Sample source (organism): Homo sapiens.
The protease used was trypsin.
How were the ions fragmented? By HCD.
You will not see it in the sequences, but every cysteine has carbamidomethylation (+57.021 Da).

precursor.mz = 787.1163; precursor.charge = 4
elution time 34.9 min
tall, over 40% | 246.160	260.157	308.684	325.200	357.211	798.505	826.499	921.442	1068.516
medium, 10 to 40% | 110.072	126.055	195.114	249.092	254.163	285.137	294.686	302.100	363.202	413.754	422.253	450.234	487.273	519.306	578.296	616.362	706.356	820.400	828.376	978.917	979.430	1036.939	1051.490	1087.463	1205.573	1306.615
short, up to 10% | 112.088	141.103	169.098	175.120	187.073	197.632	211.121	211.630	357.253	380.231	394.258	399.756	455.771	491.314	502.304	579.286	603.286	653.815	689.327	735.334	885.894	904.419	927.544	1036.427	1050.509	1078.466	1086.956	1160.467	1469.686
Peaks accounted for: y1 +R 175.120, y3 +ST 363.202, y4 +S 450.234, y5 +Q 578.296, y6 +Q 706.356, y7 +N 820.400, y8 +T 921.442, y9 +F 1068.516, y10 +H 1205.573, y10++ 603.286, y11 +T 1306.615, y11++ 653.815, y12 +Y 1469.686, y14++ +AD 828.376, y15++ +D 885.894, y17++ +GE 978.917, y18++ +D 1036.427, y19++ +T 1086.956, y20++ +M(+15.99) 1160.467, b2 +PA 169.098, b3 +R 325.200, b4 +P 422.253, b4++ 211.630, b5 +P 519.306, b5++ 260.157, b6 +P 616.362, b6++ 308.684, b7++ +P 357.211, b8 +I 826.499, b8++ 413.754, b9++ +M(+15.99) 487.273, y6-NH3 689.327, y8-NH3 904.419, y9-H2O 1050.509, y9-NH3 1051.490, a2 141.103, a4 394.258, a5 491.314, a8 798.505, int GE 187.073, int PP 195.114, int M(+15.99)T 249.092, int RP 254.163, int HF 285.137, int DGE 302.100, int PPPPI 502.304, imm H 110.072, imm R-NH3 112.088, y19++ isotope 1087.463
Proposed sequence: PARPPPPIM(+15.99)TDGEDADYTHFTNQQSSTR
Match probability: 0.99
Molecular formula: C133H201N39O48S
Monoisotopic mass: 3144.4207 Da
Precursor mass error: +4.9 ppm
Matched intensity: 87%
Backbone bonds with an ion: 23 of 27
Source protein: Coiled-coil domain-containing protein 50 (CCDC50, Q8IVM0)
Protein's organism: Homo sapiens
Neutral mass: 3144.436 Da